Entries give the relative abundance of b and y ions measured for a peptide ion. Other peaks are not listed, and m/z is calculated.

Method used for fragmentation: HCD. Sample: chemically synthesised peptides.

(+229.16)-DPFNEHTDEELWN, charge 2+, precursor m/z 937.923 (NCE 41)
319.140	1	y2
345.197	100	b1
442.250	11	b2
485.235	39	b6^2
535.759	24	b7^2
589.318	22	b3
593.272	56	b8^2
657.794	29	b9^2
690.309	1	y5
703.361	46	b4
722.315	12	b10^2
832.404	82	b5
969.463	6	b6
1070.510	1	b7
1185.537	2	b8

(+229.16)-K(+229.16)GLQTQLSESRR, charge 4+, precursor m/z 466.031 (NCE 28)
175.119	36	y1
209.630	100	y3^2
294.218	9	b1^2
317.667	18	y5^2
379.270	18	b3^2
443.300	45	b4^2
493.824	45	b5^2
547.295	9	y4
557.853	91	b6^2
563.002	55	b11^3
614.395	27	b7^2
634.327	18	y5
722.432	36	b9^2

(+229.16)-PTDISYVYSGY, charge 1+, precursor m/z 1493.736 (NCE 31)
428.271	7	b2
543.298	100	b3
656.382	31	b4
743.414	50	b5
906.477	76	b6
1005.545	74	b7
1168.609	32	b8
1255.641	14	b9
1312.662	5	b10

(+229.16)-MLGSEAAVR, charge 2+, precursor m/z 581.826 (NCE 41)
175.119	100	y1
274.187	6	y2
345.224	3	y3
361.211	42	b1
416.262	37	y4
474.295	13	b2
531.316	11	b3
545.304	4	y5
618.348	13	b4
632.336	4	y6
689.358	19	y7
747.391	39	b5
802.442	23	y8
818.428	32	b6
889.465	27	b7

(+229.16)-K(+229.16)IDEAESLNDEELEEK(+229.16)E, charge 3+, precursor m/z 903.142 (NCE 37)
148.060	3	y1
294.218	11	b1^2
350.760	5	b2^2
408.273	100	b3^2
472.794	49	b4^2
505.318	45	y2
508.313	32	b5^2
572.834	84	b6^2
587.428	21	b1
616.350	83	b7^2
634.361	40	y3
672.892	13	b8^2
700.512	5	b2
729.914	18	b9^2
763.404	38	y4
787.427	36	b10^2
815.539	23	b3
851.949	9	b11^2
876.488	28	y5
916.470	9	b12^2
944.582	10	b4
1005.530	16	y6
1015.619	8	b5
1134.573	9	y7
1144.661	13	b6
1231.693	8	b7
1249.600	7	y8
1363.643	6	y9

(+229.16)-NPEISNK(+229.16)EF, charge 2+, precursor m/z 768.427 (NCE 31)
344.213	60	b1
441.266	2	b2
570.308	17	b3
596.824	8	y8^2
621.366	12	b7^2
652.387	5	y3
683.393	12	b4
685.888	32	b8^2
766.430	9	y4
770.425	7	b5
853.462	26	y5
884.468	4	b6
966.546	17	y6
1095.588	4	y7
1192.641	100	y8

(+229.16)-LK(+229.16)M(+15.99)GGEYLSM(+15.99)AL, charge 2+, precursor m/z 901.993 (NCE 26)
343.254	4	b1
350.174	9	y3
437.206	11	y4
545.820	6	b6^2
550.291	3	y5
627.352	14	b7^2
683.894	38	b8^2
700.512	5	b2
713.354	3	y6
727.410	29	b9^2
800.928	70	b10^2
836.446	100	b11^2
1253.696	5	b7
1366.781	9	b8

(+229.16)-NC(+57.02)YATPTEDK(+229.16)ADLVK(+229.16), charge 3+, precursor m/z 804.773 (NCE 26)
344.213	8	b1
376.276	21	y1
475.344	6	y2
504.244	8	b2
566.379	100	y6^2
588.428	43	y3
623.892	16	y7^2
667.307	7	b3
688.414	3	y8^2
703.455	10	y4
738.344	12	b4
774.492	10	y5
787.464	37	y10^2
819.914	15	b10^2
837.988	13	y11^2
839.392	22	b5
855.432	18	b11^2
873.506	17	y12^2
912.946	80	b12^2
955.038	11	y13^2
969.488	11	b13^2
1019.022	23	b14^2
1035.053	14	y14^2
1166.535	6	b8
1246.777	2	y7
1281.562	32	b9